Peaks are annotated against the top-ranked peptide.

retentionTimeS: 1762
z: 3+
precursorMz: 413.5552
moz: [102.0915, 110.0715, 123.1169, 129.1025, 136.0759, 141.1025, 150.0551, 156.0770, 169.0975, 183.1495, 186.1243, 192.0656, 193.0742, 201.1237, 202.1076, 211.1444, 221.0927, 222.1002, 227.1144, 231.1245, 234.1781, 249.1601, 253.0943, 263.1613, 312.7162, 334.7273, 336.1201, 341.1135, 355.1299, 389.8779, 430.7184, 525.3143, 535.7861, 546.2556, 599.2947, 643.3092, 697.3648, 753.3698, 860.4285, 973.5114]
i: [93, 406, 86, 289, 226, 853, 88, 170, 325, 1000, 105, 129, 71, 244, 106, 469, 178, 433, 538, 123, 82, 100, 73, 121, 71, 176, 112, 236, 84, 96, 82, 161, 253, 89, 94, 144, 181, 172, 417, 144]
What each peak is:
227.1144  y2 +HA
525.3143  y5 +LGK
263.1613  y5^2
697.3648  y7 +GD
860.4285  y8 +Y
430.7184  y8^2
973.5114  y9 +L
535.7861  y10^2 +P
389.8779  y11^3 +P
169.0975  b2 +AP
141.1025  a2
183.1495  internal PL-CO
186.1243  internal GK
211.1444  internal PL
221.0927  internal YG
336.1201  internal YGD
546.2556  internal PLYGD
643.3092  internal PPLYGD
110.0715  immonium H
136.0759  immonium Y
Rank 1: APPLYGDLGKHA
Match confidence: 0.99
Modified residues: none; Formula: C57H87N15O16; Intensity explained: 67%; Neutral mass: 1237.644 Da; Order not shown by the fragments: G6-D7, L8-K10, H11-A12

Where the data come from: Sample organism: Diaphorina citri. Which protease was used? None; the peptides were measured undigested. Analysis was carried out on Orbitrap Fusion Lumos.